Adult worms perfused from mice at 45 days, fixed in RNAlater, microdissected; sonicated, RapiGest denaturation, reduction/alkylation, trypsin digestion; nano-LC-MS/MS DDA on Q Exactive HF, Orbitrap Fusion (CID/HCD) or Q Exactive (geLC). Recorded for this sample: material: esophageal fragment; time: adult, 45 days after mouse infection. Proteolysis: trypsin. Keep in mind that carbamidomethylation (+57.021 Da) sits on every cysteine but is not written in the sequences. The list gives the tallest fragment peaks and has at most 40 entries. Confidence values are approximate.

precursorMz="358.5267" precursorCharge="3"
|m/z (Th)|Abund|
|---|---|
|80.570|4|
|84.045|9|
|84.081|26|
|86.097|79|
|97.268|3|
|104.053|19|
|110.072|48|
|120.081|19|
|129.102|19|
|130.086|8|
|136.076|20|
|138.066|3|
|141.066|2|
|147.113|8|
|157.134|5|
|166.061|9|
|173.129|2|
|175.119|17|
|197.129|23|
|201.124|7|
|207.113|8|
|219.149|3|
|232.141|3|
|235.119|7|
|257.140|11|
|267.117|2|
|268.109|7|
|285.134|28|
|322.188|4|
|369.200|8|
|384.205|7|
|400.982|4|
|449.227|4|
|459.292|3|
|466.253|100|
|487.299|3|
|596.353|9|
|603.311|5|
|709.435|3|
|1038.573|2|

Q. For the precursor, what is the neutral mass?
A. Taking the proton mass 1.00728 off the m/z and then multiplying by 3 gives 1072.558 Da.

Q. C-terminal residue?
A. That is arginine (R).

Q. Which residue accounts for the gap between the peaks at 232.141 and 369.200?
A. The step is 137.059; histidine (H) has residue mass 137.059 and matches it.

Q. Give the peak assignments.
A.
84.045: a1
86.097: imm L/I
110.072: imm H
120.081: imm F
175.119: y1
197.129: a2
207.113: b2-H2O
232.141: y2
235.119: internal-HP
257.140: internal-FH-CO
285.134: internal-FH
369.200: y3
384.205: internal-VFH
449.227: y4-NH3
466.253: y4
603.311: y5

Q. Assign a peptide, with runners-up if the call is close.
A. [Gln->pyro-Glu]-QLVFHPHGR - very strong

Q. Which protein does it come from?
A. Lissencephaly-1 homolog (Smp_129340, C4Q0P6), residues 350 to 358 (shared; other genes: 1).

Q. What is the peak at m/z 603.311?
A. That peak, m/z 603.311, is y5: the last 5 residues (HPHGR), charge 1+.

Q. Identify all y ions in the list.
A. y1, y2, y3, y4 and y5.